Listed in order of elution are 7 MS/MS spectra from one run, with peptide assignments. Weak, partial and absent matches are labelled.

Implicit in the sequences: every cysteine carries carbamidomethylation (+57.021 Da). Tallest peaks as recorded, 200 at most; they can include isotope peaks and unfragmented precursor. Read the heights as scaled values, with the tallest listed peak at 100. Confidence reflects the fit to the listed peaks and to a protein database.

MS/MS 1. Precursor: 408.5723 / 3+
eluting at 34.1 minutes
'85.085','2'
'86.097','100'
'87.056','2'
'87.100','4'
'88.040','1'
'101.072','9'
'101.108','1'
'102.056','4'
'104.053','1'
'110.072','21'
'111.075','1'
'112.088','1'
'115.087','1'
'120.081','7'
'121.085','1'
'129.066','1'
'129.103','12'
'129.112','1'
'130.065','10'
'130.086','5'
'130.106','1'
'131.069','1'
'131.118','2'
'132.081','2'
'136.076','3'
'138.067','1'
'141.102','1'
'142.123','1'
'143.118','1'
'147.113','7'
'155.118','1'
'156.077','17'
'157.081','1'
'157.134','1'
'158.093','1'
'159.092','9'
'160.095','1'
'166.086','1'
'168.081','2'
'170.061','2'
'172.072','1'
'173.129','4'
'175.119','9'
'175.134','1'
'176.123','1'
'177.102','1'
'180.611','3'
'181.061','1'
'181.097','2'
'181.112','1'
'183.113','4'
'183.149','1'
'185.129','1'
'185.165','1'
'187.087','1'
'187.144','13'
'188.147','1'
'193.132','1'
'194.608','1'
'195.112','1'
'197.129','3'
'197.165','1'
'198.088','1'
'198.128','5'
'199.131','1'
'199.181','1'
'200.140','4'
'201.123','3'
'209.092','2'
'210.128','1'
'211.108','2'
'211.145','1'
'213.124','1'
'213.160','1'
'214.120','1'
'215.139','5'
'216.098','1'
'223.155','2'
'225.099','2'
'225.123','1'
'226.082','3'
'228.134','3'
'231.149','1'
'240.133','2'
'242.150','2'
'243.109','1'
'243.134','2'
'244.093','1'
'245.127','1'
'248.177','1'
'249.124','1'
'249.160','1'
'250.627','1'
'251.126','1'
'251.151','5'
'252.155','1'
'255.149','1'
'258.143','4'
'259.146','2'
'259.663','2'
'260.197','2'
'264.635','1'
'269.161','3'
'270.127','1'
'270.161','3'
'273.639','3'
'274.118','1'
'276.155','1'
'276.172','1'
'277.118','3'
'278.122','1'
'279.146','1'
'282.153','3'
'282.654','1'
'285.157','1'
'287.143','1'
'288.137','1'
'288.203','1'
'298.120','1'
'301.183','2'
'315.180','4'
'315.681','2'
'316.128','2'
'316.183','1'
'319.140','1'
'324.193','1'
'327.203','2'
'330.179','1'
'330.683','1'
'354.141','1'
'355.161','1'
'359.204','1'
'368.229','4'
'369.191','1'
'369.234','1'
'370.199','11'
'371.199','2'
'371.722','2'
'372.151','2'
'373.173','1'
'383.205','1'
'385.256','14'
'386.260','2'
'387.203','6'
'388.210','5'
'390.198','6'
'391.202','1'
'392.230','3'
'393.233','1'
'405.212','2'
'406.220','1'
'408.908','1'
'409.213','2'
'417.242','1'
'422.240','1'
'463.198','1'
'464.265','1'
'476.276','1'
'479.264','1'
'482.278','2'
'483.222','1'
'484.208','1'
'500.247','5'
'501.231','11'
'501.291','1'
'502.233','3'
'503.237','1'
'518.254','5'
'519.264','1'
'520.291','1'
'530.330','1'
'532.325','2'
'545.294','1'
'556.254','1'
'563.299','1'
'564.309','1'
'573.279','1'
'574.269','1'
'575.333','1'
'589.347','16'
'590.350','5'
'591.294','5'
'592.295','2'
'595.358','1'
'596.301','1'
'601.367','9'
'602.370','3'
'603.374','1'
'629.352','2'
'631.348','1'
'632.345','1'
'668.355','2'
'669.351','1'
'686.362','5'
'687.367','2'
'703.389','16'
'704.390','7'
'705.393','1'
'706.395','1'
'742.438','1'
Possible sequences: {"HIHLQLVNIH": "likely"}
Neutral mass: 1222.695 Da
Peak labels: [(156.077, "y1"), (269.161, "y2"), (383.205, "y3"), (482.278, "y4"), (595.358, "y5"), (251.151, "b2"), (194.608, "b3²⁺"), (501.291, "b4"), (629.352, "b5"), (315.180, "b5²⁺"), (742.438, "b6"), (371.722, "b6²⁺"), (138.067, "y1-H2O"), (464.265, "y4-H2O"), (370.199, "b3-H2O"), (223.155, "a2"), (327.203, "LVN internal"), (86.097, "imm. L/I"), (87.056, "imm. N"), (101.072, "imm. Q"), (110.072, "imm. H"), (87.100, "imm. L/I+i"), (111.075, "imm. H+i"), (157.081, "y1+i"), (252.155, "b2+i"), (315.681, "b5²⁺+i"), (316.183, "b5²⁺+2i"), (371.199, "b3-H2O+i")]

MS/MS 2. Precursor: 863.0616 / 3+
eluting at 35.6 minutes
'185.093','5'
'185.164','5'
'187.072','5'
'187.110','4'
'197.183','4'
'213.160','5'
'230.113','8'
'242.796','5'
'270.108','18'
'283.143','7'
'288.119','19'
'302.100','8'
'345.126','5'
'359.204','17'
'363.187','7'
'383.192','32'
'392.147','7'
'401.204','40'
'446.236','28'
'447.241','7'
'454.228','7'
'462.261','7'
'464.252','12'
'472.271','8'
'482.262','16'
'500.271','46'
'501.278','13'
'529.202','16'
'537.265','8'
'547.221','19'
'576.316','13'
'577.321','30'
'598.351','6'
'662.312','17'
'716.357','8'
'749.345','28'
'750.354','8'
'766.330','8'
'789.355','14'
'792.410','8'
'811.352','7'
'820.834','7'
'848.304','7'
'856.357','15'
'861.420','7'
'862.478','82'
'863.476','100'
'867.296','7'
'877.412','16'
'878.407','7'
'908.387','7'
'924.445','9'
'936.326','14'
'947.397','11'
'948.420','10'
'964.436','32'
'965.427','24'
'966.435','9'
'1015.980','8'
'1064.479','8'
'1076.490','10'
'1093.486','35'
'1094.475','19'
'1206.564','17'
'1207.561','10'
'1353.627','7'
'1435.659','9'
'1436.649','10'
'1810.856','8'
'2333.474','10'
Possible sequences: {"PSCTTPTYGVSTQLESQSSESPSR picked at isotope +1": "near certain"}
Mods: only the fixed ones
Monoisotopic mass: 2585.1551 Da
Backbone bonds with an ion: 14 of 23
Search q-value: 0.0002
Neutral mass: 2586.163 Da (M+1 peak)
Residues whose order the peaks leave open: P1-S2, P6-Y8, G9-V10, T12-Q13, S19-E20, P22-R24
Peak labels: [(359.204, "y3"), (446.236, "y4"), (662.312, "y6"), (749.345, "y7"), (877.412, "y8"), (964.436, "y9"), (1093.486, "y10"), (1206.564, "y11"), (1435.659, "y13"), (185.093, "b2"), (345.126, "b3"), (547.221, "b5"), (908.387, "b8"), (1064.479, "b10"), (529.202, "b5-H2O"), (947.397, "b9-H2O"), (401.204, "TTPT internal"), (447.241, "y4+i"), (750.354, "y7+i"), (1207.561, "y11+i")]

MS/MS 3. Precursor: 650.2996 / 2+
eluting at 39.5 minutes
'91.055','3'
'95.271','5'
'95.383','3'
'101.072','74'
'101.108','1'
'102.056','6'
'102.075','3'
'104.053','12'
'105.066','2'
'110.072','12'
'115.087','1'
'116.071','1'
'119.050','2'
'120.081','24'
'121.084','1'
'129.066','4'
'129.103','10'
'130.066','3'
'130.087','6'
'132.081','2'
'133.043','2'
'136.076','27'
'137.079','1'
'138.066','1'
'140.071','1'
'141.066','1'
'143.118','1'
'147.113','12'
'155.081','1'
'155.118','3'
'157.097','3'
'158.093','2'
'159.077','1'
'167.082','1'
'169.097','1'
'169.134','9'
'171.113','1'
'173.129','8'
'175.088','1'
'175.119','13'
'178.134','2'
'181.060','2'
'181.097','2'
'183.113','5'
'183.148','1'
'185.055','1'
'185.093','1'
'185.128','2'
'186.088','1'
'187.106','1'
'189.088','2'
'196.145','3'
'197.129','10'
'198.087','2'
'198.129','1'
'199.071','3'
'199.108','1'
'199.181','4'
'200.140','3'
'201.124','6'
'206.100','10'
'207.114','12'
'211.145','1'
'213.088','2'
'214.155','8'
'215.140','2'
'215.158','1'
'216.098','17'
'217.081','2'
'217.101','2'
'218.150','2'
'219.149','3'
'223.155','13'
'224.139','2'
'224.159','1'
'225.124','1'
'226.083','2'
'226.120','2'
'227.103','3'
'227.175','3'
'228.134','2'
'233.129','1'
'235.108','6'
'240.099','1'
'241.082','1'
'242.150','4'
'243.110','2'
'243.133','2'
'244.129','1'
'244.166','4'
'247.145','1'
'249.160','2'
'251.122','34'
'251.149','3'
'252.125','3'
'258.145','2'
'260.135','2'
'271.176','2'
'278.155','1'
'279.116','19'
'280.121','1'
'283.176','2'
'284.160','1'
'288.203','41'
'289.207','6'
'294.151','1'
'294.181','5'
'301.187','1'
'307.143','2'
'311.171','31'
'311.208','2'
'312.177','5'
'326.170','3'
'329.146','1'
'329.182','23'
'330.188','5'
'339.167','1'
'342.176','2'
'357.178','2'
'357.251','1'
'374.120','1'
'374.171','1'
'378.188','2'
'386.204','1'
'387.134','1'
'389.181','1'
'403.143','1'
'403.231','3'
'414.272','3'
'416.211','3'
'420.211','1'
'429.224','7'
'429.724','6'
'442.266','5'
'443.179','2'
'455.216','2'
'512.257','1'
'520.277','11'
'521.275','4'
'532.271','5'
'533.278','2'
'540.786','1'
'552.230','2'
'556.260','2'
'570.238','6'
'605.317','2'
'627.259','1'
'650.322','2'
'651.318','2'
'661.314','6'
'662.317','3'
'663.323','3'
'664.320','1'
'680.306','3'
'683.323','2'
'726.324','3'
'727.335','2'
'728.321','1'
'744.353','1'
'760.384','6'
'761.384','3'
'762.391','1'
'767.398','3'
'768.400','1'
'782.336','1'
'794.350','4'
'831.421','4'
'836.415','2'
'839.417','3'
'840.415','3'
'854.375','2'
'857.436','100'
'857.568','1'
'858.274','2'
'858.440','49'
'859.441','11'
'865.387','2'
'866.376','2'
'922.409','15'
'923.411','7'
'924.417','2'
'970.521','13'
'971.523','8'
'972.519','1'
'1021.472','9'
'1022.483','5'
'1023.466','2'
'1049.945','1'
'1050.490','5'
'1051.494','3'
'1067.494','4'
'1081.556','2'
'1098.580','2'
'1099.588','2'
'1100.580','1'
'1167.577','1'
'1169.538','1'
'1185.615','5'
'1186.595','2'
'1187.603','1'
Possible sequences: {"MFVGANCPEFK": "near certain"}
Mods: only the fixed ones
Monoisotopic mass: 1298.5788 Da
Backbone bonds with an ion: 8 of 10
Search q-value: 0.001
Neutral mass: 1298.585 Da
Residues whose order the peaks leave open: M1-F2, P8-E9
Peak labels: [(147.113, "y1"), (294.181, "y2"), (520.277, "y4"), (680.306, "y5"), (794.350, "y6"), (865.387, "y7"), (922.409, "y8"), (1021.472, "y9"), (279.116, "b2"), (378.188, "b3"), (129.103, "y1-H2O"), (130.087, "y1-NH3"), (251.122, "a2"), (101.108, "imm. K"), (102.056, "imm. E"), (104.053, "imm. M"), (120.081, "imm. F"), (133.043, "imm. C(cam)"), (121.084, "imm. F+i"), (252.125, "a2+i"), (280.121, "b2+i"), (923.411, "y8+i"), (924.417, "y8+2i"), (1022.483, "y9+i")]

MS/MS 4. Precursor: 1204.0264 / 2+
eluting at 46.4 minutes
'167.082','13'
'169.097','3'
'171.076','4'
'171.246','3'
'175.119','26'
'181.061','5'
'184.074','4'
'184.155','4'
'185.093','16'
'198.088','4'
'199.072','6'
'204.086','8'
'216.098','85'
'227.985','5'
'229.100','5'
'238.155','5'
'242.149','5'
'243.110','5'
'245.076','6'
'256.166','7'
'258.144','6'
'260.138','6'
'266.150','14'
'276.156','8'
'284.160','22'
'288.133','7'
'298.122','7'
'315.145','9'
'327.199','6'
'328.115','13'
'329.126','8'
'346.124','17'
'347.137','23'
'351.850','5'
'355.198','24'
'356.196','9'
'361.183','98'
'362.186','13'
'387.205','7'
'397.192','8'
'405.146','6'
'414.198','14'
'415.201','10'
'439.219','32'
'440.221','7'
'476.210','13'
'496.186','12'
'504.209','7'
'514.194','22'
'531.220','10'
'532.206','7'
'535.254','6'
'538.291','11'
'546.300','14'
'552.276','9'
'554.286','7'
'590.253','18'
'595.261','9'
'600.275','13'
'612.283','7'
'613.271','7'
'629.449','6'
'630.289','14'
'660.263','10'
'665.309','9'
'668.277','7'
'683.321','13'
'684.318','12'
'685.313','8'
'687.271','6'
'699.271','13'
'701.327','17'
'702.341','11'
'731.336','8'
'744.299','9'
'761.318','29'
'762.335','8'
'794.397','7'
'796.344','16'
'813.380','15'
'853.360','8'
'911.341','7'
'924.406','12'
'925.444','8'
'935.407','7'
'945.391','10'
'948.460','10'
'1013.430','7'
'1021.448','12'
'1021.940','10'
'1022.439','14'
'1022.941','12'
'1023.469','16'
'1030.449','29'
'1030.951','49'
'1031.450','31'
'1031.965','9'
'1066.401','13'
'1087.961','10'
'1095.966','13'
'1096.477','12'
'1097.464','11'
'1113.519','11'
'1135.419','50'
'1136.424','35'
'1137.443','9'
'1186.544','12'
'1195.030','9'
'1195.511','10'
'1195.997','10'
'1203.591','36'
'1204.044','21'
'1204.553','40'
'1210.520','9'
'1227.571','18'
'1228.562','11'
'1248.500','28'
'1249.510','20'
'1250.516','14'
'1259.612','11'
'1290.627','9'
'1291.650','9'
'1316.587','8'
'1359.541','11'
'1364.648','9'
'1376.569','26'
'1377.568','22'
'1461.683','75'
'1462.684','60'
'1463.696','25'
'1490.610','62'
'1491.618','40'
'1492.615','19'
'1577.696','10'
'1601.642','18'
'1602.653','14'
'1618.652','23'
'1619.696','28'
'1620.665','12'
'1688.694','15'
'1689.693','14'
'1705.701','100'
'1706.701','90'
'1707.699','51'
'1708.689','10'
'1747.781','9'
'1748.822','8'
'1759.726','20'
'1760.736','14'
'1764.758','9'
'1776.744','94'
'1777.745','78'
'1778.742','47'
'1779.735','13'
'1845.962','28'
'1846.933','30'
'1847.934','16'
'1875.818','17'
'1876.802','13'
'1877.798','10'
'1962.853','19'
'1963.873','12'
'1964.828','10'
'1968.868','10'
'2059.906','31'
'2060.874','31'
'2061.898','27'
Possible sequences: {"EDTWQGLDPHNSTMQQVYEK picked at isotope +1": "long shot"}
Neutral mass: 2406.038 Da (M+1 peak)
Peak labels: [(276.156, "y2"), (439.219, "y3"), (538.291, "y4"), (794.397, "y6"), (925.444, "y7"), (1113.519, "y9"), (1227.571, "y10"), (1364.648, "y11"), (1461.683, "y12"), (731.336, "y12²⁺"), (245.076, "b2"), (346.124, "b3"), (532.206, "b4"), (660.263, "b5"), (945.391, "b8"), (590.253, "b10²⁺"), (258.144, "y2-H2O"), (1210.520, "y10-NH3"), (328.115, "b3-H2O"), (514.194, "b4-H2O"), (699.271, "b6-H2O"), (504.209, "a4"), (1195.030, "prec-NH3²⁺"), (440.221, "y3+i"), (1462.684, "y12+i"), (1463.696, "y12+2i")]

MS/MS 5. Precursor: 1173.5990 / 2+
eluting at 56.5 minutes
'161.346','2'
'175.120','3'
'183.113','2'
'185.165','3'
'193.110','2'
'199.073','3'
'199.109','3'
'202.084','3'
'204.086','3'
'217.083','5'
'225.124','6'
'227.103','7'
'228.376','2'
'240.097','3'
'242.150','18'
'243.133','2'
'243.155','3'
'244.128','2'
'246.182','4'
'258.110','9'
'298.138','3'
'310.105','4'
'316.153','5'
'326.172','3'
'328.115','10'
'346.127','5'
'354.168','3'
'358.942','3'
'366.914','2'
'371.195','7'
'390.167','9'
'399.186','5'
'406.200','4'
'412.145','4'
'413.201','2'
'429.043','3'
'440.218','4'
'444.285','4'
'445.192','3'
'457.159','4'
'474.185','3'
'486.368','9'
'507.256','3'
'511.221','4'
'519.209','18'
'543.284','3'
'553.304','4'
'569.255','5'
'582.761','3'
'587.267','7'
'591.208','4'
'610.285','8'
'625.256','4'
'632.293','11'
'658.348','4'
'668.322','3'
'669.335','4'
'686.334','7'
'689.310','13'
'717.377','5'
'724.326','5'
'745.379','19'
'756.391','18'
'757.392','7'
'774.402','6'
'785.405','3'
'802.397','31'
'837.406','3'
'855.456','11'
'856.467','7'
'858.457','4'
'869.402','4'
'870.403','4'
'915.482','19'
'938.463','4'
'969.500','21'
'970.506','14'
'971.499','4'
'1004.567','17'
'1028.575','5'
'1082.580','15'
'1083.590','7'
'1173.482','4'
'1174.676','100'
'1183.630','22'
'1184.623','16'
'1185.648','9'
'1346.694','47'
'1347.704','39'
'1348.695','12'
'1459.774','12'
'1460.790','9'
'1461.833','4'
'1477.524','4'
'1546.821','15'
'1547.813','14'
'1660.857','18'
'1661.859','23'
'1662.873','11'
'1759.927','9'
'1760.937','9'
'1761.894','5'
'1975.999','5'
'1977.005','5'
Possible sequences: {"LQESEVNSIYTLNVN[-17.0265]GQEVVK": "toss-up", "LQESEVNSIYTLNVNGQ[-17.0265]EVVK": "long shot"}
Neutral mass: 2345.183 Da
Peak labels for the first candidate: [(246.182, "y2"), (756.391, "y7"), (855.456, "y8"), (969.500, "y9"), (1082.580, "y10"), (1183.630, "y11"), (1346.694, "y12"), (1459.774, "y13"), (1546.821, "y14"), (1660.857, "y15"), (1759.927, "y16"), (1975.999, "y18"), (242.150, "b2"), (371.195, "b3"), (587.267, "b5"), (686.334, "b6"), (225.124, "b2-NH3"), (354.168, "b3-NH3"), (440.218, "b4-H2O"), (569.255, "b5-H2O"), (668.322, "b6-H2O"), (869.402, "b8-H2O"), (298.138, "SEV-H2O internal"), (316.153, "SEV internal"), (328.115, "ESE-H2O internal"), (346.127, "ESE internal"), (412.145, "N[-17.0265]GQE internal"), (445.192, "ESEV internal"), (474.185, "QESE internal"), (243.155, "b2+i"), (757.392, "y7+i"), (856.467, "y8+i"), (870.403, "b8-H2O+i"), (970.506, "y9+i"), (1083.590, "y10+i"), (1347.704, "y12+i"), (1547.813, "y14+i"), (1661.859, "y15+i"), (1662.873, "y15+2i"), (1760.937, "y16+i"), (1977.005, "y18+i")]

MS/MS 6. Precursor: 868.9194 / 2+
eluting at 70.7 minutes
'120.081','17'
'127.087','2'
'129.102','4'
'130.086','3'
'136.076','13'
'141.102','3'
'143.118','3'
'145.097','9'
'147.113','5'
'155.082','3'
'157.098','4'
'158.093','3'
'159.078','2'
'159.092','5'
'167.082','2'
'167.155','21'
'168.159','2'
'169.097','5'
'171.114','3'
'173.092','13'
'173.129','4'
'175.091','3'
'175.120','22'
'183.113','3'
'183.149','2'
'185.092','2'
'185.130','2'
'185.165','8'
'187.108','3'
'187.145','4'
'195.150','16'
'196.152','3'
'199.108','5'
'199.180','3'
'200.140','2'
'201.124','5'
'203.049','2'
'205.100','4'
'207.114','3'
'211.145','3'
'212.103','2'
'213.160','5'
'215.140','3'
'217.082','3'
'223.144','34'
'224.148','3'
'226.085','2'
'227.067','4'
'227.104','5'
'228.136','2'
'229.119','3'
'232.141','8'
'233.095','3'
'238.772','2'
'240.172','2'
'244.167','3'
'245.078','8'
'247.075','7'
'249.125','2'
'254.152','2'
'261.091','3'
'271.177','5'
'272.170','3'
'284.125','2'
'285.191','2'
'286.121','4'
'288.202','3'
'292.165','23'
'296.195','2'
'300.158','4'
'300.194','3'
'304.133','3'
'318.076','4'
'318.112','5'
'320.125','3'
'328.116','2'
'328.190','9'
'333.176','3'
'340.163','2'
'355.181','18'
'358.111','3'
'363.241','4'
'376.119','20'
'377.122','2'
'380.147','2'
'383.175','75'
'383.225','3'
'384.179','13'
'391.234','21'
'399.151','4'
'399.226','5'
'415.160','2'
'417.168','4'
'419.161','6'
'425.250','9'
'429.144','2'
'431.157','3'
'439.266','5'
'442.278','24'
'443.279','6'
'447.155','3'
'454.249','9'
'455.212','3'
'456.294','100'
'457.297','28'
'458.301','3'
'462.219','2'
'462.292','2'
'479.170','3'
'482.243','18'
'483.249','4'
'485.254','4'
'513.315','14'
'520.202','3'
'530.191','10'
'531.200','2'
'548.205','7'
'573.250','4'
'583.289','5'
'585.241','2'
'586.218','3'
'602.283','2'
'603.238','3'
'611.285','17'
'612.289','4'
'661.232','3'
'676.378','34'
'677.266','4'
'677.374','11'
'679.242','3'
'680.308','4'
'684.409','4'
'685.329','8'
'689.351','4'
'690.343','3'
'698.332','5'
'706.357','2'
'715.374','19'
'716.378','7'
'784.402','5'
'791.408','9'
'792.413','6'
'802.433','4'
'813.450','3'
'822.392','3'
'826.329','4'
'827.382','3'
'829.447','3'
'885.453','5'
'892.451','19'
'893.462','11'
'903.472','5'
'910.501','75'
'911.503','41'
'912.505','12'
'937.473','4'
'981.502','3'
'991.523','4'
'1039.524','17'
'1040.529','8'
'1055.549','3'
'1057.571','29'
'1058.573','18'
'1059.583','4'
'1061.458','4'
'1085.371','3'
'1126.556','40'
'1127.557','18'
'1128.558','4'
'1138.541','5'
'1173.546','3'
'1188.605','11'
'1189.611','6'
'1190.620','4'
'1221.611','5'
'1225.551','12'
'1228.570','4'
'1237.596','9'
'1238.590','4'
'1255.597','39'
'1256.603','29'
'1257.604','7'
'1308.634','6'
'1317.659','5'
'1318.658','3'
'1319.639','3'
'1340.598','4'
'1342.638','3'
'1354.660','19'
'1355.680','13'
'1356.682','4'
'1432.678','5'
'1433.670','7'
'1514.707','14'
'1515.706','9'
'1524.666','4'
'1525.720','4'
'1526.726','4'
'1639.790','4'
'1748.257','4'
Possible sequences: {"TAMDEMFPELDPAIR picked at isotope +1": "very likely"}
Mods: none
Monoisotopic mass: 1734.7957 Da
Backbone bonds with an ion: 11 of 14
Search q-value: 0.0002
Neutral mass: 1735.824 Da (M+1 peak)
Residues whose order the peaks leave open: T1-A2, L10-D11, P12-A13
Peak labels: [(175.120, "y1"), (288.202, "y2"), (456.294, "y4"), (684.409, "y6"), (813.450, "y7"), (910.501, "y8"), (1057.571, "y9"), (1188.605, "y10"), (1317.659, "y11"), (1432.678, "y12"), (173.092, "b2"), (304.133, "b3"), (419.161, "b4"), (548.205, "b5"), (679.242, "b6"), (158.093, "y1-NH3"), (271.177, "y2-NH3"), (439.266, "y4-NH3"), (155.082, "b2-H2O"), (286.121, "b3-H2O"), (530.191, "b5-H2O"), (661.232, "b6-H2O"), (145.097, "a2"), (284.125, "DPA internal"), (318.112, "AMD internal"), (358.111, "MDE-H2O internal"), (376.119, "MDE internal"), (447.155, "AMDE internal"), (455.212, "PELD internal"), (120.081, "imm. F"), (377.122, "MDE internal+i"), (457.297, "y4+i"), (458.301, "y4+2i"), (531.200, "b5-H2O+i"), (911.503, "y8+i"), (912.505, "y8+2i"), (1058.573, "y9+i"), (1059.583, "y9+2i"), (1189.611, "y10+i"), (1190.620, "y10+2i"), (1318.658, "y11+i"), (1433.670, "y12+i")]

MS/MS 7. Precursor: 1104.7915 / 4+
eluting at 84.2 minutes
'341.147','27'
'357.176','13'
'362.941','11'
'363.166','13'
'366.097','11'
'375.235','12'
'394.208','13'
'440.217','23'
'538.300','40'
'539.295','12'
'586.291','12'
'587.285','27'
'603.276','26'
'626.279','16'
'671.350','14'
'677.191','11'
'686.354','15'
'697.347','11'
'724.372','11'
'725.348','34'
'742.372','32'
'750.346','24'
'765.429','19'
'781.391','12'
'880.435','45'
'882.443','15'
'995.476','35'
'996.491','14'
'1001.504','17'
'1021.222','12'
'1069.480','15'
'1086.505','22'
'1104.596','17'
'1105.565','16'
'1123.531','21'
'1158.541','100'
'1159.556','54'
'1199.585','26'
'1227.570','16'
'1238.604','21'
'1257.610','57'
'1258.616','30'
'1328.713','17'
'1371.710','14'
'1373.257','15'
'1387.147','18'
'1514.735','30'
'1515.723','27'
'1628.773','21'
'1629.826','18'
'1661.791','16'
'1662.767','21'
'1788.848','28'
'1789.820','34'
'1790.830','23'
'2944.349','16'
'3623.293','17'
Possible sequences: {"SAIENAGVPVLTMEQTEGLPDQVFVCNSGLVYDDQVYLSR picked at isotope +2": "very likely"}
Mods: only the fixed ones
Monoisotopic mass: 4413.1145 Da
Backbone bonds with an ion: 13 of 39
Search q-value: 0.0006
Neutral mass: 4415.137 Da (M+2 peak)
Residues whose order the peaks leave open: S1-A6, G7-V8, P9-T16, E17-V25, S28-L30, Q35-V36, L38-R40
Peak labels: [(375.235, "y3"), (538.300, "y4"), (765.429, "y6"), (880.435, "y7"), (995.476, "y8"), (1158.541, "y9"), (1257.610, "y10"), (1514.735, "y13"), (1628.773, "y14"), (1788.848, "y15"), (1387.147, "y24²⁺"), (586.291, "b6"), (742.372, "b8"), (626.279, "b7-NH3"), (724.372, "b8-H2O"), (725.348, "b8-NH3"), (341.147, "PDQ internal"), (357.176, "IEN internal"), (440.217, "PDQV internal"), (587.285, "PDQVF internal"), (686.354, "PDQVFV internal"), (1258.616, "y10+i")]

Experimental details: The peptides come from proteins digested with trypsin. Fragmentation: HCD.